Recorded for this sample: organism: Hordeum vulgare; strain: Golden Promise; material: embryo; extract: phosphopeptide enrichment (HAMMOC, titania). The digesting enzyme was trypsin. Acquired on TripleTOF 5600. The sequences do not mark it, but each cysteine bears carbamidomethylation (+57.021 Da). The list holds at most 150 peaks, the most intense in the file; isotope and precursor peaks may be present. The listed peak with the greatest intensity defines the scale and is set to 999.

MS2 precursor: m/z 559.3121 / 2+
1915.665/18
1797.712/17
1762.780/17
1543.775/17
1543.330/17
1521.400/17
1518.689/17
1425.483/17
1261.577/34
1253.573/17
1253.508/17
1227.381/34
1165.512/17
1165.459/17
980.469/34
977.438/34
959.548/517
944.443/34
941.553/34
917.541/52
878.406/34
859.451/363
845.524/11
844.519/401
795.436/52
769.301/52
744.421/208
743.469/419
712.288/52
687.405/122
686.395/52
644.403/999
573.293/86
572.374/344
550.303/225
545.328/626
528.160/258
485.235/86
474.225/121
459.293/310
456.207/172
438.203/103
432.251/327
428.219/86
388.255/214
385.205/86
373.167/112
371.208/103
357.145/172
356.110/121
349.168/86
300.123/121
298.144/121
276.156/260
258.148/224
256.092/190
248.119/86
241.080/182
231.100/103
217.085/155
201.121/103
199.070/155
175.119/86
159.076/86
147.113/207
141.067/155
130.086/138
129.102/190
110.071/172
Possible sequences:
1. GTDTVVLGVEK: 90%
Modified residues: none
Molecular formula: C48H84N12O18
Neutral mass: 1116.610 Da
Ion assignments: 644.403 [y6]; 545.328 [y5]; 959.548 [y9]; 743.469 [y7]; 844.519 [y8]; 432.251 [y4]; 276.156 [y2]; 550.303 [p-H2O 2+]; 258.148 [y2-H2O]; 147.113 [y1]; 129.102 [y1-H2O]; 256.092 [b3-H2O]; 357.145 [b4-H2O]; 456.207 [b5-H2O]; 141.067 [b2-H2O]; 217.085 [int TD]; 130.086 [y1-NH3]; 474.225 [b5]; 159.076 [b2]; 573.293 [b6]; 941.553 [y9-H2O]; 845.524 [y8 M+1]